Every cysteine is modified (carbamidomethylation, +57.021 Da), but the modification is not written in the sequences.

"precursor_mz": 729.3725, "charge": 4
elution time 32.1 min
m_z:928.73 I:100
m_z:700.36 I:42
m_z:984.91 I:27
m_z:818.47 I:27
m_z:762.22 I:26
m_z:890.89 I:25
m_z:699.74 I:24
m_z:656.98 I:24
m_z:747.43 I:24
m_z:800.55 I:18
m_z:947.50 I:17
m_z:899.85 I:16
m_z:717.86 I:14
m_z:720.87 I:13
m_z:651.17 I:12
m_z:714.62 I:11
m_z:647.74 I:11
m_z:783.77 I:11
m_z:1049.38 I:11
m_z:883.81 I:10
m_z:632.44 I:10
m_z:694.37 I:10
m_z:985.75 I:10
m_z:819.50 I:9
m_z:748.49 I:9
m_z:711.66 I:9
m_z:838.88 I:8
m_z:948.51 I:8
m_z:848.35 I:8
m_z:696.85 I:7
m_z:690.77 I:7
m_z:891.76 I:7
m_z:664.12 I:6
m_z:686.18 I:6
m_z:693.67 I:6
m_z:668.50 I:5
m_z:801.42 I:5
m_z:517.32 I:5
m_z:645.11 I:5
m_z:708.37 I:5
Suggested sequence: GGNSSPSAKDIKKILDSVGIEADDDRLN (0.90)
Modified residues: none
Precursor mass error: -2.4 ppm
Matched intensity: 31%
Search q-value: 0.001
Protein's organism: Homo sapiens
Neutral mass: 2913.461 Da
Peptide ends: one end was not made by the enzyme
Residues whose order the peaks leave open: G1-V18, G19-I20, D25-N28
Fragment ions: 984.91 = b20^2+, 818.47 = y7, 656.98 = b20^3+, 747.43 = y6, 947.50 = y8, 899.85 = b18^2+, 1049.38 = b21^2+, 632.44 = y5, 819.50 = y7 M+1, 748.49 = y6 M+1, 948.51 = y8 M+1, 517.32 = y4

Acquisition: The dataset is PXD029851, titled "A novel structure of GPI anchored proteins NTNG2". The sample was prepared from Homo sapiens. Digestion of the proteins employed chymotrypsin. Which instrument? LTQ Orbitrap Velos. Fragment masses are of low resolution, good to about 0.5 m/z.